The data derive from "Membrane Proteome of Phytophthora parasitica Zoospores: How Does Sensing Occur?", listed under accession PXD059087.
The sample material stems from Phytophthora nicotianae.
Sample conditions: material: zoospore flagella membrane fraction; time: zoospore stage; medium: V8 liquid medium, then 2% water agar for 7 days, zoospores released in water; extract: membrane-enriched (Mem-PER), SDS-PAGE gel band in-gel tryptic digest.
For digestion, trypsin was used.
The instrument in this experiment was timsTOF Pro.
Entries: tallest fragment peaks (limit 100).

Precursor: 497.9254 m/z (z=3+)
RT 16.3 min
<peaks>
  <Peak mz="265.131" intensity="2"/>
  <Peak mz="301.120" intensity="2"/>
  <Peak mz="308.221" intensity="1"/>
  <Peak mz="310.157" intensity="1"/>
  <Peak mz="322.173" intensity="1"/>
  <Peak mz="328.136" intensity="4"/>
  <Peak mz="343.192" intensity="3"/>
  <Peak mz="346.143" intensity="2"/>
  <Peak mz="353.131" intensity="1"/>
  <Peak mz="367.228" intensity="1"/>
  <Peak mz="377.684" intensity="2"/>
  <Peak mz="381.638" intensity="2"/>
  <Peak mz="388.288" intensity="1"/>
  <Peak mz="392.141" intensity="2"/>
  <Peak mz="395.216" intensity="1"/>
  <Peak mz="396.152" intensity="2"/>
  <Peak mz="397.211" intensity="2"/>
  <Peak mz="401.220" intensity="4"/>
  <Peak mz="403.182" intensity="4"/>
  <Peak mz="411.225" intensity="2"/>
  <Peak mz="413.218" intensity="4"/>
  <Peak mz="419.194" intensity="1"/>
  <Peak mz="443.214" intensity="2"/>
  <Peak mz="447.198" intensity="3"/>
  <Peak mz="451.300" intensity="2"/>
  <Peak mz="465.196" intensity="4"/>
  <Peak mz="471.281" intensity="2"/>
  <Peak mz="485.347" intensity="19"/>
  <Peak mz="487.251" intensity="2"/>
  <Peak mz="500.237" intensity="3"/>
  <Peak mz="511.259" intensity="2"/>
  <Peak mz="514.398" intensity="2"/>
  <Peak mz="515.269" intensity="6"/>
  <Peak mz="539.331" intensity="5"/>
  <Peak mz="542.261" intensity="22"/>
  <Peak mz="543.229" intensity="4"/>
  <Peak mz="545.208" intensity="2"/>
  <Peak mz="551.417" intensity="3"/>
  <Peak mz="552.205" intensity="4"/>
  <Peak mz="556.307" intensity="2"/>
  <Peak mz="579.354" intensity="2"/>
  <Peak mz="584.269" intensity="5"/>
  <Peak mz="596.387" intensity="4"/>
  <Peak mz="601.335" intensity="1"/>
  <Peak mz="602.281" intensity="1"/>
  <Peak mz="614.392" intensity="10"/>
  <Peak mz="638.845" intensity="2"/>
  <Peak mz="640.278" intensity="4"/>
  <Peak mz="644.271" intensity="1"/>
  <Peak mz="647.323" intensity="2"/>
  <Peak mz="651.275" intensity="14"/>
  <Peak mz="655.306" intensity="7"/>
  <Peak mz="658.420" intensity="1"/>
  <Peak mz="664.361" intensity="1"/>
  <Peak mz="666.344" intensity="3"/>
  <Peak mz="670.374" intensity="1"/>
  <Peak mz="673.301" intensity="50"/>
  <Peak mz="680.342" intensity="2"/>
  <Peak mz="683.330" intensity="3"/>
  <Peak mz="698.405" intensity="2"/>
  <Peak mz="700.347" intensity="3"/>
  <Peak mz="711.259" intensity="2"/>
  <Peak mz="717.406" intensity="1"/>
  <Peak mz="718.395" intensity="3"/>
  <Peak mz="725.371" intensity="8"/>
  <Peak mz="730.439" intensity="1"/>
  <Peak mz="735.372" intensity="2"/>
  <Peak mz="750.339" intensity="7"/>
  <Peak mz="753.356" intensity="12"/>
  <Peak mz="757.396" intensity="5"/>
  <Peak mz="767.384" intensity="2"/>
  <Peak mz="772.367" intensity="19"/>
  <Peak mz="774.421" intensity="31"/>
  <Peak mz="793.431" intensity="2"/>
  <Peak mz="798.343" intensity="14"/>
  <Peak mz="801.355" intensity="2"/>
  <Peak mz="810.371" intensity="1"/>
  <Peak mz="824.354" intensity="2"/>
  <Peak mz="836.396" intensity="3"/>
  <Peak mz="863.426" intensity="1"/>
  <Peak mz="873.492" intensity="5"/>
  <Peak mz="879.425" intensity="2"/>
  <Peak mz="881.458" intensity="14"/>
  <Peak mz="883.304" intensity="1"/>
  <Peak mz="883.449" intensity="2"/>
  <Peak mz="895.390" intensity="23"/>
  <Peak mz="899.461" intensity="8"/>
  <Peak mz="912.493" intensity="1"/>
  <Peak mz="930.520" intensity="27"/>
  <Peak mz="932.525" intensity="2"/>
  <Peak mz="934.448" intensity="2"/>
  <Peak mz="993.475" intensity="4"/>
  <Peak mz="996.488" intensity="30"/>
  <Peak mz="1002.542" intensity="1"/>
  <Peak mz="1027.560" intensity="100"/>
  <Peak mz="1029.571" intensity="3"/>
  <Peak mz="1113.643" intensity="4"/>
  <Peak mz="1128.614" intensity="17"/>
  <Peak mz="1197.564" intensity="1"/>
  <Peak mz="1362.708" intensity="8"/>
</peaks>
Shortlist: {"ESFTPGVC(cam)EPIKK": "confident, 99%"}
Formula: C66H106N16O21S
Theoretical neutral mass: 1490.7439 Da
Explained intensity: 39%
Backbone bonds with an ion: 9 of 12
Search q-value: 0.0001
Precursor neutral mass: 1490.754 Da
Residues whose order the peaks leave open: S2-F3, I11-K13
Peak assignments:
346.14	b3-H2O
388.29	y3
465.20	b4
485.35	y4
543.23	int(PGVC(cam)E)
596.39	y5-H2O
614.39	y5
640.28	int(PGVC(cam)EP)
757.40	y6-NH3
774.42	y6
873.49	y7
912.49	y8-H2O
930.52	y8
1027.56	y9
1128.61	y10
1362.71	y12